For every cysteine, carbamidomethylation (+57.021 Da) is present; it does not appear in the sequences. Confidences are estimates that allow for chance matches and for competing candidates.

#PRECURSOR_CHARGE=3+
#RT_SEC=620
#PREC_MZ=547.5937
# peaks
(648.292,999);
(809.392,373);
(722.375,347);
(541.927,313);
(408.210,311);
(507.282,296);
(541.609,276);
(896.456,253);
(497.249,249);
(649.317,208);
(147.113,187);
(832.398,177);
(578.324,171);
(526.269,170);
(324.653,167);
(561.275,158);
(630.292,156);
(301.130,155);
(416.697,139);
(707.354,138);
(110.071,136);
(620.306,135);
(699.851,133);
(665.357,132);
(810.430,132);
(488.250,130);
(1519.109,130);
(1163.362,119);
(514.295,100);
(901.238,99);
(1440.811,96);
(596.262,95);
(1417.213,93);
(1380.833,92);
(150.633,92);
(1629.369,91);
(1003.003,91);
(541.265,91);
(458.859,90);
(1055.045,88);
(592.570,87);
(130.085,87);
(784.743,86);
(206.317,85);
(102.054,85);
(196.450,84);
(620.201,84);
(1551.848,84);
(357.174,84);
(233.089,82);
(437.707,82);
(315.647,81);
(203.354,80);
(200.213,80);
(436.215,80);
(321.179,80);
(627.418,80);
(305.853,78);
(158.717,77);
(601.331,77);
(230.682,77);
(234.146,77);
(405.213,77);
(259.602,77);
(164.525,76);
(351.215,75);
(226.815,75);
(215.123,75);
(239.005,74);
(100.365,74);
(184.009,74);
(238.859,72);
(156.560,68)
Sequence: TSRDTSPSSGSAVSSSK - confident
Molecular formula: C63H109N21O30; Mass error: -3.4 ppm; Explained intensity: 48%; Organism: Homo sapiens; Order taken from the database: T1-T5, P7-S8
Annotated peaks: b6+ = 648.292, y9+ = 809.392, y8+ = 722.375, parent-NH3+++ = 541.927, y4+ = 408.210, y5+ = 507.282, y11++ = 497.249, y1+ = 147.113, b8+ = 832.398, y6+ = 578.324, b6++ = 324.653, b5+ = 561.275, b6-H2O+ = 630.292, b8++ = 416.697, a6+ = 620.306, y7+ = 665.357, y11-H2O++ = 488.250, y1-NH3+ = 130.085, b6-H2O++ = 315.647, y3+ = 321.179, y2+ = 234.146, y9++ = 405.213

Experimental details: Species sampled: Homo sapiens. The sample was digested using trypsin. Fragmented by HCD.